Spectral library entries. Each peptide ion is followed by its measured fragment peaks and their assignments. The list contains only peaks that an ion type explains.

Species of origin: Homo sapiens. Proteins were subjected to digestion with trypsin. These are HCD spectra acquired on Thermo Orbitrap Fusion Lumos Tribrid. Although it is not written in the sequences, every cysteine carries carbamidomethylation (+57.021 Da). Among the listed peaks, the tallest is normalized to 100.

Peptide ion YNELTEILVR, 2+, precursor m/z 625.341
87.06 4 imm. N
102.05 7 imm. E
136.08 100 imm. Y
175.12 25 y1
197.13 6 int LT-H2O
215.14 7 int LT
226.08 6 int NE-H2O
231.10 5 int TE
244.09 11 int NE
250.12 5 a2
257.16 7 y2-NH3
261.09 18 b2-NH3
274.19 6 y2
278.11 34 b2
344.18 8 int ELT
357.17 6 int NEL
387.27 12 y3
390.13 12 b3-NH3
407.16 17 b3
500.36 17 y4
629.40 23 y5
730.45 57 y6
843.53 38 y7
954.56 7 y8-H2O
972.57 29 y8
Certainty: 99%